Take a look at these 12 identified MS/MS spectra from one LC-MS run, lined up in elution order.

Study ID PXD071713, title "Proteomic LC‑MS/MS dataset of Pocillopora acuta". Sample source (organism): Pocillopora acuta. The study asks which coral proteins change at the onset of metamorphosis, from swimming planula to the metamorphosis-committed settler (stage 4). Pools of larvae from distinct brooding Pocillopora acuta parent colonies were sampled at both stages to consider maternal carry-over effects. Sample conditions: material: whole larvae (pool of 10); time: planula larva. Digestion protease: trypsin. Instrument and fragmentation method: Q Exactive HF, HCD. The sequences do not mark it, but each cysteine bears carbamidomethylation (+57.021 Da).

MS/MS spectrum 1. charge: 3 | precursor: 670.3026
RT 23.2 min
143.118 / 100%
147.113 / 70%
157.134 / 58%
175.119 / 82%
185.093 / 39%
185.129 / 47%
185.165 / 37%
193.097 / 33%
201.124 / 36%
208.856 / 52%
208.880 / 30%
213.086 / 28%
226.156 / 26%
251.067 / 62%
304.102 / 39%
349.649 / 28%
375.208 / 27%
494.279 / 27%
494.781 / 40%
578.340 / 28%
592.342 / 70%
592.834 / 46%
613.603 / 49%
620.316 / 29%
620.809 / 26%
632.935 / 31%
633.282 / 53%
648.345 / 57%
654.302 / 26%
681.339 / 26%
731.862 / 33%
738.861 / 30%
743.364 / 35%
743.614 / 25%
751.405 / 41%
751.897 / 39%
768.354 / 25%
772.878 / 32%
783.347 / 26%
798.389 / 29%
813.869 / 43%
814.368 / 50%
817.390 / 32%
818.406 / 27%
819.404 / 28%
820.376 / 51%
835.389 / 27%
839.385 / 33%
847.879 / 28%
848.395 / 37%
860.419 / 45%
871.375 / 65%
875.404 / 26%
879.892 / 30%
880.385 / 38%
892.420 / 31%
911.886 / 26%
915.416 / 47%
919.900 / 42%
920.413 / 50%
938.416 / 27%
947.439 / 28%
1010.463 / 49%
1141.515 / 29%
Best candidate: GIPDGYQHMNGYGSHTFK
Probability: 90%
Mods: none
Monoisotopic mass: 2007.8897 Da
Precursor mass error: -1.9 ppm
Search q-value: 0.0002
Order not fixed by the main ion series: G1-I2, G5-H8, N10-F17
Matched peaks: 147.113 is y1 +K | 1010.463 is y9 | 1141.515 is y10 +M | 813.869 is y14(2+) | 871.375 is y15(2+) +D | 919.900 is y16(2+) +P | 613.603 is y16(3+) | 143.118 is a2 | 814.368 is y14(2+)+i

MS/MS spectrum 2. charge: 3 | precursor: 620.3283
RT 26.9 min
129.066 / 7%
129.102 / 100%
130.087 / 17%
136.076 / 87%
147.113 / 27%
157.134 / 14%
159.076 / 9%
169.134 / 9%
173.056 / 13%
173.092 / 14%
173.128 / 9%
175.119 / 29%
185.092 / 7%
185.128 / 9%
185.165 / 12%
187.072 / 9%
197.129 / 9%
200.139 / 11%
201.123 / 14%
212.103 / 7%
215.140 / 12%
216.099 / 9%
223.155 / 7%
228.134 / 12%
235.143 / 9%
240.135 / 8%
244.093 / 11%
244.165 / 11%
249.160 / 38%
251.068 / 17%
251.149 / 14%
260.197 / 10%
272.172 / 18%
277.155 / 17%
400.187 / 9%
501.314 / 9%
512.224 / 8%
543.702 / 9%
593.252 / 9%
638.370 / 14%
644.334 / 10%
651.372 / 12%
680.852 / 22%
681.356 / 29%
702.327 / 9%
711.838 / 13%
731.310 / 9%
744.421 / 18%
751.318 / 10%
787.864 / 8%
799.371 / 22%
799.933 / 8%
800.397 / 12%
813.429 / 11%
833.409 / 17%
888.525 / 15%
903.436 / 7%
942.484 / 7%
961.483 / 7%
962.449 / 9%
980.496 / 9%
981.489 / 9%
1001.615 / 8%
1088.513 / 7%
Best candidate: DGAQSVYHLHIHVIGGR
Probability: 99%
Mods: none
Monoisotopic mass: 1857.9598 Da
Precursor mass error: +1.8 ppm
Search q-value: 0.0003
Order not fixed by the main ion series: D1-G2, S5-V6, Y7-H8, H10-I11, V13-G16
Matched peaks: 175.119 is y1 +R | 501.314 is y5 | 638.370 is y6 +H | 888.525 is y8 +HI | 1001.615 is y9 +L | 651.372 is y11(2+) +YH | 744.421 is y13(2+) +SV | 173.056 is b2 +DG | 244.093 is b3 +A | 799.933 is y14-NH3(2+) | 216.099 is a3 | 228.134 is internal-IGG | 136.076 is immonium Y

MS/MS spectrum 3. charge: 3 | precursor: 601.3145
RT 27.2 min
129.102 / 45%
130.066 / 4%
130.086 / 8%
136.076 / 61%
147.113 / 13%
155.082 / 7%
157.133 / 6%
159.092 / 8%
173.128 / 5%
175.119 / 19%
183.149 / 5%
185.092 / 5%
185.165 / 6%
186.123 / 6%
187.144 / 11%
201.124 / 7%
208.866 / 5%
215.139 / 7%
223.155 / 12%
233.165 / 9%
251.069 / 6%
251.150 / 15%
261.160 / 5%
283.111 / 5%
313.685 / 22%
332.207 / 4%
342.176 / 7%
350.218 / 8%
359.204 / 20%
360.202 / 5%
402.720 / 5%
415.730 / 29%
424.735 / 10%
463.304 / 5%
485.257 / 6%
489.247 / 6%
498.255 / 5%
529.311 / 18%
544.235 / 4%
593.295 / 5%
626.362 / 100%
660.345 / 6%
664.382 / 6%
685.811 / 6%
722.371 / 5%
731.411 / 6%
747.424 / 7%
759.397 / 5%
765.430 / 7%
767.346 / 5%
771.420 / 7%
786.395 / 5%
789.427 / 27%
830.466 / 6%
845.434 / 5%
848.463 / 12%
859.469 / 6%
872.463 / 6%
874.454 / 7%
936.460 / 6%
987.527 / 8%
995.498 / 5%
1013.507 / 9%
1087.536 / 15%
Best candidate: HIVLSGGTTM(ox)YPGLPSR
Probability: 99%
Mods: oxidation on M10
Monoisotopic mass: 1800.9193 Da
Precursor mass error: +1.3 ppm
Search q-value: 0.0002
Order not fixed by the main ion series: H1-I2, S5-G7, G13-L14, P15-S16
Matched peaks: 175.119 is y1 +R | 359.204 is y3 +PS | 529.311 is y5 +GL | 626.362 is y6 +P | 313.685 is y6(2+) | 789.427 is y7 +Y | 936.460 is y8 +M(ox) | 251.150 is b2 +HI | 350.218 is b3 +V | 463.304 is b4 +L | 664.382 is b7 +SGG | 765.430 is b8 +T | 1013.507 is b10 +TM(ox) | 722.371 is b14(2+) | 342.176 is y3-NH3 | 771.420 is y7-H2O | 872.463 is y8-CH4SO | 332.207 is b3-H2O | 848.463 is b9-H2O | 424.735 is b9-H2O(2+) | 995.498 is b10-H2O | 498.255 is b10-H2O(2+) | 223.155 is a2 | 155.082 is internal-PG | 173.128 is internal-LS-CO | 185.092 is internal-PS | 201.124 is internal-LS | 136.076 is immonium Y

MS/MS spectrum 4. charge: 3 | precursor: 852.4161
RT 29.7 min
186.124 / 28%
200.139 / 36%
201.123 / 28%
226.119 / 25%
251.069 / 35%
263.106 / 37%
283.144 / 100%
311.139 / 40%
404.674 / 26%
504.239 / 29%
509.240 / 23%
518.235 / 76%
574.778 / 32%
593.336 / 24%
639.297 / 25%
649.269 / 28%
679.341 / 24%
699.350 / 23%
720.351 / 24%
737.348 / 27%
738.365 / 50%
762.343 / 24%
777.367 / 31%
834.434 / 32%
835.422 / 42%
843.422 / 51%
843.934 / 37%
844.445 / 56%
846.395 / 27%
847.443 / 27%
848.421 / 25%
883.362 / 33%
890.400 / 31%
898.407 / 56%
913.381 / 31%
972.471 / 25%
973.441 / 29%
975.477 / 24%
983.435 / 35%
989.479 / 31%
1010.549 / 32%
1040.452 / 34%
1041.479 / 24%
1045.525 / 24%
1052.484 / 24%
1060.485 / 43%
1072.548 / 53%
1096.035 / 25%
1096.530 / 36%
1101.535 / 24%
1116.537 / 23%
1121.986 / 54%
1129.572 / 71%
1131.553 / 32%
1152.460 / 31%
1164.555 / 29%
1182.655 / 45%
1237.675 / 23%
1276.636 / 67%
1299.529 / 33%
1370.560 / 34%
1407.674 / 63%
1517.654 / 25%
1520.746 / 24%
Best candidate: NIHGDTPYHIMFGPDICGPGTKK
Probability: 90%
Mods: only the fixed ones
Monoisotopic mass: 2554.2097 Da
Precursor mass error: +6.6 ppm
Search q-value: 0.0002
Order not fixed by the main ion series: N1-I2, G4-Y8, P14-K23
Matched peaks: 1072.548 is y10 | 1129.572 is y11 +G | 1276.636 is y12 +F | 1407.674 is y13 +M | 1520.746 is y14 +I | 1096.035 is y20(2+) | 1164.555 is y21(2+) +H | 898.407 is b8 | 518.235 is b9(2+) +H | 574.778 is b10(2+) +I | 311.139 is b6-NH3(2+) | 200.139 is a2 | 1096.530 is y20(2+)+i

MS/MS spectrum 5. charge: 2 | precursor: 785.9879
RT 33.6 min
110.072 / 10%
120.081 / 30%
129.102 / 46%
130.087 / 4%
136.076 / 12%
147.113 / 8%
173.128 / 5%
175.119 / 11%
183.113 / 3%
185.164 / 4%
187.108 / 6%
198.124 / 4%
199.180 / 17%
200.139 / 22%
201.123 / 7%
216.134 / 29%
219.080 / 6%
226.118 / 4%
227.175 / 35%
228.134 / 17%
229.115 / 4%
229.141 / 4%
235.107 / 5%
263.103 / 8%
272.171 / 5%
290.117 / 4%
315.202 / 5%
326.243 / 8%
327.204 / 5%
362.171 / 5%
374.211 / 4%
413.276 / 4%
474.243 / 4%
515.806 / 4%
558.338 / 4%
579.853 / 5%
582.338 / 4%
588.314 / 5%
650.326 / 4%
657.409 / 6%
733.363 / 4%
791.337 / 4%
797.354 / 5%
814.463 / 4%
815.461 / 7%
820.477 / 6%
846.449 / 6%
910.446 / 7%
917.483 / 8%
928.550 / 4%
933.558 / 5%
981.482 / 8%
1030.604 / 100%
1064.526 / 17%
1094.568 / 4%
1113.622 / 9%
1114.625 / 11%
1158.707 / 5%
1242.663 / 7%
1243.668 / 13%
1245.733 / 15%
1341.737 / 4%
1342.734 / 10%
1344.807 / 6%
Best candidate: ILVSKPLYVALAQR
Probability: 99%
Mods: none
Monoisotopic mass: 1569.9606 Da
Precursor mass error: +0.4 ppm
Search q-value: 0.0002
Order not fixed by the main ion series: L7-Y8, A10-L11, A12-Q13
Matched peaks: 175.119 is y1 +R | 374.211 is y3 +AQ | 558.338 is y5 +AL | 657.409 is y6 +V | 933.558 is y8 +LY | 1030.604 is y9 +P | 515.806 is y9(2+) | 1158.707 is y10 +K | 579.853 is y10(2+) | 1245.733 is y11 +S | 1344.807 is y12 +V | 227.175 is b2 +IL | 326.243 is b3 +V | 413.276 is b4 +S | 199.180 is a2 | 315.202 is internal-VSK | 136.076 is immonium Y
Probable second peptide in the scan: GSFGELALM(ox)YNTPR (2+), giving 272.171 is y2 | 650.326 is y5 | 910.446 is y7 | 981.482 is y8 | 1094.568 is y9

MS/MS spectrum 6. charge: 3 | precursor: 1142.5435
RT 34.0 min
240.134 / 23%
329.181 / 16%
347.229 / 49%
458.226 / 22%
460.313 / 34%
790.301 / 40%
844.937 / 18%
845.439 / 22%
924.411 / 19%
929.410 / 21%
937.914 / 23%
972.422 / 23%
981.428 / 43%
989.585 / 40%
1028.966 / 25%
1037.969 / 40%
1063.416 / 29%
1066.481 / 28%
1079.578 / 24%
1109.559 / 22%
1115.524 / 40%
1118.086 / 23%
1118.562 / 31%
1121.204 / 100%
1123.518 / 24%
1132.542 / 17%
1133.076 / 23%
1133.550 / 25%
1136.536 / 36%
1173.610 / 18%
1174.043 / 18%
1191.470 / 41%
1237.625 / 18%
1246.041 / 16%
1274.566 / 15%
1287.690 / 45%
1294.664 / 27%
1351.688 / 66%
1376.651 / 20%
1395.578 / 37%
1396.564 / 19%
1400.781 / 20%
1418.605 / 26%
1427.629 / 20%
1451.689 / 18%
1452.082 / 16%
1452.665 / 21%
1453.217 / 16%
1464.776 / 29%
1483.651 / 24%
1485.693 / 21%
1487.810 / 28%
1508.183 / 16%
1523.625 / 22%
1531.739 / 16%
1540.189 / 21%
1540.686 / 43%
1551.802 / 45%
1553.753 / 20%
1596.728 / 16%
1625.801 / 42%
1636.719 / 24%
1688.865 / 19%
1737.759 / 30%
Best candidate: KEAEGCDCLQGFQLTHSLGGGTGSGM(ox)GTLLISK
Probability: 99%
Mods: oxidation on M26
Monoisotopic mass: 3424.6061 Da
Precursor mass error: +0.7 ppm
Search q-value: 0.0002
Order not fixed by the main ion series: K1-A3, G5-D7, C8-L9, G11-F12, G23-S24, M26-L29, S32-K33
Matched peaks: 347.229 is y3 +ISK | 460.313 is y4 +L | 1079.578 is y11 | 1294.664 is y14 +GGT | 1351.688 is y15 +G | 1464.776 is y16 +L | 1551.802 is y17 +S | 1688.865 is y18 +H | 844.937 is y18(2+) | 1118.086 is y23(2+) | 329.181 is b3 +KEA | 458.226 is b4 +E | 790.301 is b7 +GCD | 1063.416 is b9 +CL | 1191.470 is b10 +Q | 1395.578 is b12 +GF | 1523.625 is b13 +Q | 1636.719 is b14 +L | 1737.759 is b15 +T | 937.914 is b16(2+) +H | 981.428 is b17(2+) +S | 1037.969 is b18(2+) +L | 1066.481 is b19(2+) +G | 1123.518 is b21(2+) +GG | 1174.043 is b22(2+) +T | 1246.041 is b24(2+) +GS | 1274.566 is b25(2+) +G | 1483.651 is b29(2+) | 1540.189 is b30(2+) +L | 1596.728 is b31(2+) +I | 1287.690 is y15-CH4SO | 1400.781 is y16-CH4SO | 1487.810 is y17-CH4SO | 1109.559 is y23-NH3(2+) | 1173.610 is y24-NH3(2+) | 1540.686 is y30-NH3(2+) | 240.134 is b2-H2O | 929.410 is b16-NH3(2+) | 972.422 is b17-H2O(2+) | 1028.966 is b18-H2O(2+) | 1418.605 is b28-NH3(2+) | 1121.204 is prec-CH4SO(3+) | 1136.536 is prec-H2O(3+) | 845.439 is y18(2+)+i

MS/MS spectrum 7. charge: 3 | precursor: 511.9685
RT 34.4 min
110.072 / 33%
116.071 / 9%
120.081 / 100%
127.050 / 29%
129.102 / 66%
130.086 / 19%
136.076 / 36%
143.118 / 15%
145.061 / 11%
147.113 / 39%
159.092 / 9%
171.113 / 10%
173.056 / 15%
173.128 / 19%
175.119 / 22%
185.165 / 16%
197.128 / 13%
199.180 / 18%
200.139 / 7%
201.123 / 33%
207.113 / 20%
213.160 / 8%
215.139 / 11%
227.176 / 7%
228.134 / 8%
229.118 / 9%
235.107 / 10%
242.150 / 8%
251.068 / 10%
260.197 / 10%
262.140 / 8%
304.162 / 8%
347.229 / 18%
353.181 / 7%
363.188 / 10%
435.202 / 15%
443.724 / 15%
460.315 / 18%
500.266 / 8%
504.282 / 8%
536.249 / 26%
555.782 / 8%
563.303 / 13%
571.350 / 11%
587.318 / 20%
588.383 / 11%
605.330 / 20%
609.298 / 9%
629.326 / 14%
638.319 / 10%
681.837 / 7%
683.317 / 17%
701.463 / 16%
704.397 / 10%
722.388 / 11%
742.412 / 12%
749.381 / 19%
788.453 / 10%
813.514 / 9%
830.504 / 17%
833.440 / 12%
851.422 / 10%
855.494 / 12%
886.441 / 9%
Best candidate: KFVETVELQISLK
Probability: 99%
Mods: none
Monoisotopic mass: 1532.8814 Da
Precursor mass error: +1.5 ppm
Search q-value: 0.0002
Order not fixed by the main ion series: K1-E4, L8-Q9
Matched peaks: 147.113 is y1 +K | 260.197 is y2 +L | 347.229 is y3 +S | 460.315 is y4 +I | 701.463 is y6 +LQ | 830.504 is y7 +E | 504.282 is b4 | 605.330 is b5 +T | 704.397 is b6 +V | 833.440 is b7 +E | 129.102 is y1-H2O | 130.086 is y1-NH3 | 571.350 is y5-NH3 | 587.318 is b5-H2O | 120.081 is immonium F
Probable second peptide in the scan: GDSFELHWSITDK (3+), giving 173.056 is b2 | 262.140 is y2 | 363.188 is y3 | 563.303 is y5 | 749.381 is y6 | 886.441 is y7

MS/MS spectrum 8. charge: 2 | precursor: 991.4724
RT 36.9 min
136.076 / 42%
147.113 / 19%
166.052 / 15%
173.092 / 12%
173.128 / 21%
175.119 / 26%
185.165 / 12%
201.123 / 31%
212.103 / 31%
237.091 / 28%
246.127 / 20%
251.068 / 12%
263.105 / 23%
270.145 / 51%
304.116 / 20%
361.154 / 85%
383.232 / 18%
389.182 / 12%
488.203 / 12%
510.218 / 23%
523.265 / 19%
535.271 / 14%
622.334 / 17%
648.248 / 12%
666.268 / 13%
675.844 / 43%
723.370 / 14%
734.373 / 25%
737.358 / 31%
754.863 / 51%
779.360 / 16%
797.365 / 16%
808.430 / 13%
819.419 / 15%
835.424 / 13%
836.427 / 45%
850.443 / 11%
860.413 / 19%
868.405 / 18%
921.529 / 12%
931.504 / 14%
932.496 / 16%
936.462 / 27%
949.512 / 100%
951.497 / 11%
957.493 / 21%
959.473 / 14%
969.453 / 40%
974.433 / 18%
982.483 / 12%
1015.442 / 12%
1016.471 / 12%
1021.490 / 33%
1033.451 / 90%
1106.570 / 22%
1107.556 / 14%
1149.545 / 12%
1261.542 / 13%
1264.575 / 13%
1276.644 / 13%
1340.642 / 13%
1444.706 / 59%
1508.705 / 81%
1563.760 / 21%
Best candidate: SLCIPFDQPM(ox)EITADTK
Probability: 90%
Mods: oxidation on M10
Monoisotopic mass: 1980.9173 Da
Precursor mass error: +6.5 ppm
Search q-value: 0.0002
Order not fixed by the main ion series: S1-L2, P5-F6, P9-I12, T13-T16
Matched peaks: 147.113 is y1 +K | 535.271 is y5 | 1021.490 is y9 | 1149.545 is y10 +Q | 1264.575 is y11 +D | 1508.705 is y13 +PF | 754.863 is y13(2+) | 201.123 is b2 +SL | 361.154 is b3 +C | 957.493 is y9-CH4SO | 1444.706 is y13-CH4SO | 173.128 is a2 | 959.473 is prec-CH4SO(2+)

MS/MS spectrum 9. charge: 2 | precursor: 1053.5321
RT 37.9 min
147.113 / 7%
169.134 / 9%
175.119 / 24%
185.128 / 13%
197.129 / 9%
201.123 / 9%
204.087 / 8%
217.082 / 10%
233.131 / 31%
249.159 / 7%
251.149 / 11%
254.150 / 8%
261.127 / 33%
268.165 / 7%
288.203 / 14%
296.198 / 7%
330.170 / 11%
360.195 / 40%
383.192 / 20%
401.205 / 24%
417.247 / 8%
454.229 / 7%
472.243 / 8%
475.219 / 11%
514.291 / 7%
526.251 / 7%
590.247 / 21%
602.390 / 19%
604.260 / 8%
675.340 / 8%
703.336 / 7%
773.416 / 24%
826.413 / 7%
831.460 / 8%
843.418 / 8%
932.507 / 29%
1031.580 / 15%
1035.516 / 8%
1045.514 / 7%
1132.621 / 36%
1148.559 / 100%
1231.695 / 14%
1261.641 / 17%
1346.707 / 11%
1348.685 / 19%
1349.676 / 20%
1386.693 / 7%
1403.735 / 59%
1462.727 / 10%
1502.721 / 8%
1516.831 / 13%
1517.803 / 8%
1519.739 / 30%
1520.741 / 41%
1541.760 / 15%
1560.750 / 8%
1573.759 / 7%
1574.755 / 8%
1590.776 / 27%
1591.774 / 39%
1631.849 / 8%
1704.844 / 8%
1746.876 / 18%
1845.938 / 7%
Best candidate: M(ox)LVDDIGDVTVTNDGATILK
Probability: 99%
Mods: oxidation on M1
Monoisotopic mass: 2105.0562 Da
Precursor mass error: -3.1 ppm
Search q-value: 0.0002
Order not fixed by the main ion series: M1-L2, N13-D14, G15-L19
Matched peaks: 147.113 is y1 +K | 602.390 is y6 | 831.460 is y8 +ND | 932.507 is y9 +T | 1031.580 is y10 +V | 1132.621 is y11 +T | 1231.695 is y12 +V | 1346.707 is y13 +D | 1403.735 is y14 +G | 1516.831 is y15 +I | 1631.849 is y16 +D | 1746.876 is y17 +D | 1845.938 is y18 +V | 261.127 is b2 +M(ox)L | 360.195 is b3 +V | 475.219 is b4 +D | 590.247 is b5 +D | 703.336 is b6 +I | 1386.693 is y14-NH3 | 197.129 is b2-CH4SO | 296.198 is b3-CH4SO | 526.251 is b5-CH4SO | 233.131 is a2 | 675.340 is a6

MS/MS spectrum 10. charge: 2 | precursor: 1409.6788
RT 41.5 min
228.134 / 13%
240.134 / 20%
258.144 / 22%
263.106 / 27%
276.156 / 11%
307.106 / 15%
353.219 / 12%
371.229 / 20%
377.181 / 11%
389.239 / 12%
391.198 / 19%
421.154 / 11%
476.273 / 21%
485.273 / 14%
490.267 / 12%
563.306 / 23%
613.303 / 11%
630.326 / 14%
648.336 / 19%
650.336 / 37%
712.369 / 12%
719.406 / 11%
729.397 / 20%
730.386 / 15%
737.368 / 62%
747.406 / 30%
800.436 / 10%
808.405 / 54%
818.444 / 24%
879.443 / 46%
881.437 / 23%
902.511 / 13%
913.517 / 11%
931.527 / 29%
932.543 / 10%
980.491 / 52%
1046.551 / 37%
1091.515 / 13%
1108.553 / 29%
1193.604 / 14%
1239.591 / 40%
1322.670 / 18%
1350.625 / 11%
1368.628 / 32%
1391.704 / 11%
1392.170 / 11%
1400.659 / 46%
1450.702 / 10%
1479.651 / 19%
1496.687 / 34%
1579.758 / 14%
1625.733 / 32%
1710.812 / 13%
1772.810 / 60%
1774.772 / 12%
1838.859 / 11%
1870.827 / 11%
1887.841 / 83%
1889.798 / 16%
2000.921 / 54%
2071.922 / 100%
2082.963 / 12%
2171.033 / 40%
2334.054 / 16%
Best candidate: EKLNYVALDFEQEMQTAASSSSLEK
Probability: 99%
Mods: none
Monoisotopic mass: 2817.3379 Da
Precursor mass error: +1.8 ppm
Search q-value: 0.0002
Order not fixed by the main ion series: E1-K2, E24-K25
Matched peaks: 276.156 is y2 +EK | 389.239 is y3 +L | 476.273 is y4 +S | 563.306 is y5 +S | 650.336 is y6 +S | 737.368 is y7 +S | 808.405 is y8 +A | 879.443 is y9 +A | 980.491 is y10 +T | 1108.553 is y11 +Q | 1239.591 is y12 +M | 1368.628 is y13 +E | 1496.687 is y14 +Q | 1625.733 is y15 +E | 1772.810 is y16 +F | 1887.841 is y17 +D | 2000.921 is y18 +L | 2071.922 is y19 +A | 2171.033 is y20 +V | 2334.054 is y21 +Y | 258.144 is b2 +EK | 371.229 is b3 +L | 485.273 is b4 +N | 648.336 is b5 +Y | 747.406 is b6 +V | 818.444 is b7 +A | 931.527 is b8 +L | 1046.551 is b9 +D | 1193.604 is b10 +F | 1322.670 is b11 +E | 1450.702 is b12 +Q | 1579.758 is b13 +E | 1710.812 is b14 +M | 1838.859 is b15 +Q | 1091.515 is y11-NH3 | 1350.625 is y13-H2O | 1479.651 is y14-NH3 | 1870.827 is y17-NH3 | 240.134 is b2-H2O | 353.219 is b3-H2O | 630.326 is b5-H2O | 729.397 is b6-H2O | 730.386 is b6-NH3 | 800.436 is b7-H2O | 913.517 is b8-H2O | 719.406 is a6 | 1400.659 is prec-H2O(2+) | 228.134 is internal-LN | 377.181 is internal-NYV | 391.198 is internal-LNY | 490.267 is internal-LNYV

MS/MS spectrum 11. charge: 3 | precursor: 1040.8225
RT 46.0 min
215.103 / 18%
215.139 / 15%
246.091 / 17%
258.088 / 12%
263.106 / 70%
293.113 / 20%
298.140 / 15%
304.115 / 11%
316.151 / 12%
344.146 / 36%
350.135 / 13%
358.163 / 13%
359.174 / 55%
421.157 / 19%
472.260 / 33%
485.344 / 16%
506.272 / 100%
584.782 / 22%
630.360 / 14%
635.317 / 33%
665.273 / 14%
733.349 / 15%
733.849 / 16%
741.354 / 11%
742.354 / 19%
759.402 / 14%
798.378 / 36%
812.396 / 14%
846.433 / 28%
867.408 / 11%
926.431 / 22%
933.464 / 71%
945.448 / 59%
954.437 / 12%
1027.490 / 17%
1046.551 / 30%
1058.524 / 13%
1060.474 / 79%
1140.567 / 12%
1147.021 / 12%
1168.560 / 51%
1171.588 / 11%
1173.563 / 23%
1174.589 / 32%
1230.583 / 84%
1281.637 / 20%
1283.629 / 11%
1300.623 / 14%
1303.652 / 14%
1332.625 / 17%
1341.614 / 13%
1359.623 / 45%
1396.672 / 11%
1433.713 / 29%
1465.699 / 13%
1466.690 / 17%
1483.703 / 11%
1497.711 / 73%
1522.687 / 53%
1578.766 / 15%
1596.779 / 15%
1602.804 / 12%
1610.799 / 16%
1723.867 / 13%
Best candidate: VDELPLCIHM(ox)VSDEYEQLSSEALEAAR
Probability: 90%
Mods: oxidation on M10
Monoisotopic mass: 3119.4427 Da
Precursor mass error: +0.9 ppm
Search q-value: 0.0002
Order not fixed by the main ion series: V1-D2, P5-D13, E16-Q17, A22-R27
Matched peaks: 630.360 is y6 | 759.402 is y7 +E | 846.433 is y8 +S | 933.464 is y9 +S | 1046.551 is y10 +L | 1303.652 is y12 +EQ | 733.849 is y13(2+) +Y | 798.378 is y14(2+) +E | 1332.625 is y23(2+) | 215.103 is b2 +VD | 344.146 is b3 +E | 1300.623 is y23-CH4SO(2+) | 316.151 is a3 | 304.115 is internal-SSE | 358.163 is internal-DEL

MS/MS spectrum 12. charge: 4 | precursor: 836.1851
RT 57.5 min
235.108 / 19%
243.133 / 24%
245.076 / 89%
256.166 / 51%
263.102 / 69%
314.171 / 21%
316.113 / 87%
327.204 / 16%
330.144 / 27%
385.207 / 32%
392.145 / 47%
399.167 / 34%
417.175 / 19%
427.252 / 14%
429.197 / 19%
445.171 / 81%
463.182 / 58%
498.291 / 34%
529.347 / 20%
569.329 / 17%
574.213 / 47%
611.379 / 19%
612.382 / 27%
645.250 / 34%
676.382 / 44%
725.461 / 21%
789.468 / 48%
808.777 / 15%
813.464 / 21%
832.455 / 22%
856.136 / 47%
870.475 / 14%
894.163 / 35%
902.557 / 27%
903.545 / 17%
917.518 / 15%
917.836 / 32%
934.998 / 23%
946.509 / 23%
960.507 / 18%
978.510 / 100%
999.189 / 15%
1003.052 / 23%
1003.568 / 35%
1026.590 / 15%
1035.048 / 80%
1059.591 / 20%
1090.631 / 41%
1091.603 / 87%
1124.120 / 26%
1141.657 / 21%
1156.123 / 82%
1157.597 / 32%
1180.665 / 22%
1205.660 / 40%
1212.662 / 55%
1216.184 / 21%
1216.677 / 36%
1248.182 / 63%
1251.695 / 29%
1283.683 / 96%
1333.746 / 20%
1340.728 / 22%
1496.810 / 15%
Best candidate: EAFDEAIAALELLSEDKYKDSTLIM(ox)QLLR
Probability: 99%
Mods: oxidation on M25
Monoisotopic mass: 3340.7112 Da
Precursor mass error: +0.0 ppm
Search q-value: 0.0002
Order not fixed by the main ion series: E1-D4, A6-I7, D16-K17, S21-T22, Q26-R29
Matched peaks: 529.347 is y4 | 676.382 is y5 +M(ox) | 789.468 is y6 +I | 902.557 is y7 +L | 1090.631 is y9 +ST | 1205.660 is y10 +D | 1333.746 is y11 +K | 1496.810 is y12 +Y | 870.475 is y14(2+) +DK | 934.998 is y15(2+) +E | 978.510 is y16(2+) +S | 1035.048 is y17(2+) +L | 1091.603 is y18(2+) +L | 1156.123 is y19(2+) +E | 1212.662 is y20(2+) +L | 808.777 is y20(3+) | 1248.182 is y21(2+) +A | 832.455 is y21(3+) | 1283.683 is y22(2+) +A | 856.136 is y22(3+) | 917.518 is y24(3+) +AI | 463.182 is b4 | 612.382 is y5-CH4SO | 1141.657 is y10-CH4SO | 946.509 is y16-CH4SO(2+) | 1003.052 is y17-CH4SO(2+) | 1059.591 is y18-CH4SO(2+) | 1124.120 is y19-CH4SO(2+) | 1180.665 is y20-CH4SO(2+) | 1216.184 is y21-CH4SO(2+) | 1251.695 is y22-CH4SO(2+) | 330.144 is b3-H2O | 445.171 is b4-H2O | 574.213 is b5-H2O | 645.250 is b6-H2O | 235.108 is internal-FD-CO | 243.133 is internal-LE | 245.076 is internal-DE | 256.166 is internal-AIA | 263.102 is internal-FD | 314.171 is internal-EAI | 316.113 is internal-DEA | 327.204 is internal-AIAA | 385.207 is internal-EAIA | 392.145 is internal-FDE | 429.197 is internal-DEAI | 1216.677 is y21-CH4SO(2+)+i